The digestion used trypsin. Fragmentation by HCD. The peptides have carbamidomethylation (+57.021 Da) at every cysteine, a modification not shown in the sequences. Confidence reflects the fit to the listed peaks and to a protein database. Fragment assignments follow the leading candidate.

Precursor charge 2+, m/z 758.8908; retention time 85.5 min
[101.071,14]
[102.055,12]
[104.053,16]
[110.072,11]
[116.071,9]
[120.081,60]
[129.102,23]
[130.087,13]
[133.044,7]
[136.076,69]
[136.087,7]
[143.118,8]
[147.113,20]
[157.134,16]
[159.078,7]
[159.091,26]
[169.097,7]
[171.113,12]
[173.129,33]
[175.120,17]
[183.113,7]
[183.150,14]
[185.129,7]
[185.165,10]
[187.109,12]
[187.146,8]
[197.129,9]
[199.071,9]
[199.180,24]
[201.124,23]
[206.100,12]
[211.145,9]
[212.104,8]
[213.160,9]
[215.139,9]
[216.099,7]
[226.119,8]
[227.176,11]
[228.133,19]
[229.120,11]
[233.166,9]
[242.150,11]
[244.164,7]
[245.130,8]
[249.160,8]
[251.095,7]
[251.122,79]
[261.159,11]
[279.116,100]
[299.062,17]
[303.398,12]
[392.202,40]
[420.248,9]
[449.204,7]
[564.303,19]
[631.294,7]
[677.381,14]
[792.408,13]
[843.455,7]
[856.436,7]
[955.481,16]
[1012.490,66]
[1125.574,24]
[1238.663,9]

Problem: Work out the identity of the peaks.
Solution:
y1 +K	147.113
y4 +SSV	420.248
y6 +GS	564.303
y7 +I	677.381
y8 +D	792.408
y9 +Y	955.481
y10 +G	1012.490
y11 +L	1125.574
y12 +L	1238.663
b2 +MF	279.116
b3 +L	392.202
y1-H2O	129.102
y1-NH3	130.087
a2	251.122
int. LG-CO	143.118
int. SV-H2O	169.097
int. LG	171.113
int. SV	187.109
int. LL-CO	199.180
int. DI-CO	201.124
int. LL	227.176
int. DI	229.120
int. FL-CO	233.166
int. FL	261.159
int. LGYD	449.204
imm(M)	104.053
imm(F)	120.081
imm(Y)	136.076

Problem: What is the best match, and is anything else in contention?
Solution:
1. MFLLGYDIGSSSVK - confident, 99%